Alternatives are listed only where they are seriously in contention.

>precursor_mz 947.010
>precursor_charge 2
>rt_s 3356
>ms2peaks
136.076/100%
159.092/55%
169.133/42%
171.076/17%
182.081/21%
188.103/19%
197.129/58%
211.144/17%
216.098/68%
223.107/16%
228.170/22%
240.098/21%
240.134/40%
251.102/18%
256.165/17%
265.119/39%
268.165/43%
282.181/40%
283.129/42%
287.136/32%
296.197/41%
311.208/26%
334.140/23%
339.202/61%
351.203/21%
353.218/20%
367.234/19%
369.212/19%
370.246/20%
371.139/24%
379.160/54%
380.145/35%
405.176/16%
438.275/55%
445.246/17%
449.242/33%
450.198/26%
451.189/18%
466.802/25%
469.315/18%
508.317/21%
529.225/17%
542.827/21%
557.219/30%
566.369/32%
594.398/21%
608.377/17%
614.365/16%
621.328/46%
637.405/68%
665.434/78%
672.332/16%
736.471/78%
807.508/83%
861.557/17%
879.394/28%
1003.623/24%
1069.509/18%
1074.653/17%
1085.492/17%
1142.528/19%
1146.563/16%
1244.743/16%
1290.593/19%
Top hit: AAPVVKAVAPVATSYANTY
Estimated confidence: 0.99
Formula: C87H137N21O26; Calculated monoisotopic mass: 1892.0044 Da; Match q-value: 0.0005; From protein: Uncharacterized protein (HERILL_LOCUS5718, A0A7R8UMG2); Protein positions: 56-74; Precursor neutral mass: 1892.005 Da
Identified fragments: Y immonium = 136.076, y1 = 182.081, b3 = 240.134, y2-H2O = 265.119, int(APV) = 268.165, y2 = 283.129, int(ANT) = 287.136, int(PVV) = 296.197, a4 = 311.208, b4 = 339.202, int(APVV) = 367.234, int(PVAT) = 369.212, int(KAVA) = 370.246, y3-H2O = 379.160, y3-NH3 = 380.145, b5 = 438.275, y4-H2O = 450.198, b6 = 566.369, int(PVVKAV) = 594.398, b7 = 637.405, b8 = 736.471, b9 = 807.508, b11 = 1003.623, b14-H2O = 1244.743

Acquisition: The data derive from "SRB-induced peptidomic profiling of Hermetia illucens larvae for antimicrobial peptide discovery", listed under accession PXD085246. The sample was sourced from Hermetia illucens. Experimental condition: material: whole larvae; time: fifth-instar larvae, 24 h after challenge; treatment: untreated control; extract: 8 M urea lysate, ultrafiltration filtrate (peptides). The peptides were not produced by a protease digestion step. Data were collected with HCD fragmentation on Q Exactive HF-X.